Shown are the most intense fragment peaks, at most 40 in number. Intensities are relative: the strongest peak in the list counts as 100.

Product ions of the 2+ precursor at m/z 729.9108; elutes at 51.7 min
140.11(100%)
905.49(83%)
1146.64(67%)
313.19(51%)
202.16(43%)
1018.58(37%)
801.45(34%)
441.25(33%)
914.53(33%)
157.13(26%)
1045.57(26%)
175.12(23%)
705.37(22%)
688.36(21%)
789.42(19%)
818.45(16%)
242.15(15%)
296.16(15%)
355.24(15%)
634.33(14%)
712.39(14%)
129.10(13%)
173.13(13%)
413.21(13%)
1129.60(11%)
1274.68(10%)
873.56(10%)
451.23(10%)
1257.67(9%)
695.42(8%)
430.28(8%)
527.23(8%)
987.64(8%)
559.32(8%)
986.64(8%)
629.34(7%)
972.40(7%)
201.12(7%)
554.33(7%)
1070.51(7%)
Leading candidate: K(prop)QQISLATQMVR
Estimated probability: 90%
Modified residues: propionylation on K1; Chemical formula: C62H111N19O19S; Error: +3.2 ppm; Cleavages seen: 8 of 11; From protein: T-complex protein 1 subunit epsilon (CCT5, P48643); Residues: 514-525; Species: Homo sapiens; Observed mass: 1457.807 Da
Peaks accounted for: 905.49 y8 | 1146.64 y10 | 313.19 b2 | 1018.58 y9 | 441.25 b3 | 157.13 a1 | 175.12 y1 | 705.37 y6 | 818.45 y7 | 242.15 int QI | 296.16 b2-NH3 | 634.33 y5 | 173.13 int IS-CO | 1129.60 y10-NH3 | 1274.68 y11 | 1257.67 y11-NH3 | 629.34 y11-NH3^2 | 201.12 int IS | 554.33 b4

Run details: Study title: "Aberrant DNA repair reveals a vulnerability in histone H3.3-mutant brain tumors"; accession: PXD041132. In terms of species, the sample is from Homo sapiens. Conditions of this sample: strain: U2OS; material: cells (histone gel bands from total extract). The proteins had been digested by trypsin. Instrument = Q Exactive HF; fragmentation = HCD.